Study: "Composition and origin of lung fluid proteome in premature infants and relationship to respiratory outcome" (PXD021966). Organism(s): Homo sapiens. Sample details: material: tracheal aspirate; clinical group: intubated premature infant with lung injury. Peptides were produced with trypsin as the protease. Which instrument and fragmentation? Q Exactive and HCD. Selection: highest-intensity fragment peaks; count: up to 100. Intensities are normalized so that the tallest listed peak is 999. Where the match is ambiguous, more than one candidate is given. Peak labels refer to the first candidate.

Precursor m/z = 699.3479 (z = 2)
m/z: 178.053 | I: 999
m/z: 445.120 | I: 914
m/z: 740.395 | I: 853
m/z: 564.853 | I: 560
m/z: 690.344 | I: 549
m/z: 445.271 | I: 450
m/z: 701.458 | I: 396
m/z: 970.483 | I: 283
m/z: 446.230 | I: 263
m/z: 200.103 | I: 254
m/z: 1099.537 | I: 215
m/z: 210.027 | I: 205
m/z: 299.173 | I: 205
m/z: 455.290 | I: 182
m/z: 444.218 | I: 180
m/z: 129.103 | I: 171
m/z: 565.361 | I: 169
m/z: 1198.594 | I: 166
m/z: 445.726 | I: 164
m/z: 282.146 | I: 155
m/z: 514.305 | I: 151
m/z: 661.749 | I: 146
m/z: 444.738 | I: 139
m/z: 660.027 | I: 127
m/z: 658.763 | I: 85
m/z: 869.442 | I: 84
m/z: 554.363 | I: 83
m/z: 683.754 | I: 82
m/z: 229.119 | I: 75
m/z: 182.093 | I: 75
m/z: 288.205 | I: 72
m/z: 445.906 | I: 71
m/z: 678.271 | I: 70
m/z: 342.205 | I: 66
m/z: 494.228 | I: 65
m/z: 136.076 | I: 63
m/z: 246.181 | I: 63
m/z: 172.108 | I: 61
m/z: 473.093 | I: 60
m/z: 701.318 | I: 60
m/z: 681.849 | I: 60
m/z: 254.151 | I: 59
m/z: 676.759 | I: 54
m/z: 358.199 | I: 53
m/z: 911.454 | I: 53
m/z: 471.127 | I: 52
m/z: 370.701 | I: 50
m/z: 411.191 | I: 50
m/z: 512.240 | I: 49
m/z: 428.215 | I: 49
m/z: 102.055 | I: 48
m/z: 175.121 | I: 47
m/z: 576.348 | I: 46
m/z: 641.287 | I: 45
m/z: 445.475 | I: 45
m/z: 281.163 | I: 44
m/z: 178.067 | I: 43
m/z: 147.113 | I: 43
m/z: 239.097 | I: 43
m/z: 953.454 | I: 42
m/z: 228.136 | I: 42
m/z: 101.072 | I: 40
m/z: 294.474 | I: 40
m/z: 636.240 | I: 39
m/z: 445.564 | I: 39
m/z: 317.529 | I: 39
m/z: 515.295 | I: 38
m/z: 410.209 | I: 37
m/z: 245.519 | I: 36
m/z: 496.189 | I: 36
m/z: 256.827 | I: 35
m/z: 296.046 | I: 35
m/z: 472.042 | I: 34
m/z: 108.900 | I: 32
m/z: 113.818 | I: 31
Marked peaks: {"175.121": "y1 +R", "288.205": "y2 +L", "514.305": "y4 +PE", "740.395": "y6 +PE", "370.701": "y6 2+", "869.442": "y7 +E", "970.483": "y8 +T", "1099.537": "y9 +E", "1198.594": "y10 +V", "200.103": "b2 +QA", "299.173": "b3 +V", "428.215": "b4 +E", "953.454": "y8-NH3", "182.093": "b2-H2O", "281.163": "b3-H2O", "282.146": "b3-NH3", "410.209": "b4-H2O", "411.191": "b4-NH3", "512.240": "b5-NH3", "641.287": "b6-NH3", "101.072": "a1", "172.108": "a2", "690.344": "precursor-H2O 2+", "102.055": "E immonium"}
ID: QAVETEPEPELR [very strong]
Calculated mass: 1396.6834 Da
Mass error: -1.6 ppm
Explained intensity: 34%
Bonds covered: 8 of 11
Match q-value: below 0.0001
From protein: Apolipoprotein E (APOE, P02649)
Location: 22-33
Organism: Homo sapiens
Precursor neutral mass: 1396.681 Da
Termini: one end was not made by the enzyme
Stretches of unproven order: Q1-A2, P7-E8, P9-E10